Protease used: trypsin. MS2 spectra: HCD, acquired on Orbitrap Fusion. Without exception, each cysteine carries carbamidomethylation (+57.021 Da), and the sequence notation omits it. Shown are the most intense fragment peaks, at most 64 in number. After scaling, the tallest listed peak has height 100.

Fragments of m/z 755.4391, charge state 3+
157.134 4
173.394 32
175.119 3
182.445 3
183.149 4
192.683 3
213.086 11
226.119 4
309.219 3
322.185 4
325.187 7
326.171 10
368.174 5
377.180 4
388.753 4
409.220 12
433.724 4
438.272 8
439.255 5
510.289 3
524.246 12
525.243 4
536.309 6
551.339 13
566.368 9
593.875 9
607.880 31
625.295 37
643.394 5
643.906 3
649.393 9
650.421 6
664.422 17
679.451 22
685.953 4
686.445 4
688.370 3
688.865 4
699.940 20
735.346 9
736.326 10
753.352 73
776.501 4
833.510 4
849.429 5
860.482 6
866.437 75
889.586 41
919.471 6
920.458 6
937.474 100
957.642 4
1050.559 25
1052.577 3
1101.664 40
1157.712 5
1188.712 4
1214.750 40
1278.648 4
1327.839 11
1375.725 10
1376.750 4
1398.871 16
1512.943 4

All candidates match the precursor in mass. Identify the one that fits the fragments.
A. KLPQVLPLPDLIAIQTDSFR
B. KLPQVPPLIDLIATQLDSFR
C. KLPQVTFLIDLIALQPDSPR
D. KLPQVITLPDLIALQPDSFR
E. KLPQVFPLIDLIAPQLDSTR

Answer: A
Matches (b and y ions) = 26 for A, 18 for B, 2 for C, 6 for D and 2 for E.

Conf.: secure
Marked peaks:
ion	m/z
y8	937.474
y7	866.437
y6	753.352
b8	889.586
b11	1214.750
b10	1101.664
y5	625.295
b11++	607.880
y9	1050.559
b6	679.451
b13++	699.940
b12++	664.422
b13	1398.871
b10++	551.339
y4	524.246
y3	409.220
internal-PD	213.086
b12	1327.839
internal-LPD	326.171
y6-NH3	736.326
y12	1375.725
b5	566.368
y6-H2O	735.346
internal-PLPDLI	649.393
internal-LPQV	438.272
internal-PQV	325.187
y8-H2O	919.471
internal-PLPDL	536.309
y6-H2O++	368.174
internal-LPDL	439.255
y7++	433.724
y6++	377.180
internal-PQ	226.119
b7	776.501
y2	322.185
b7++	388.753
internal-PDLIA	510.289
y12++	688.370
y1	175.119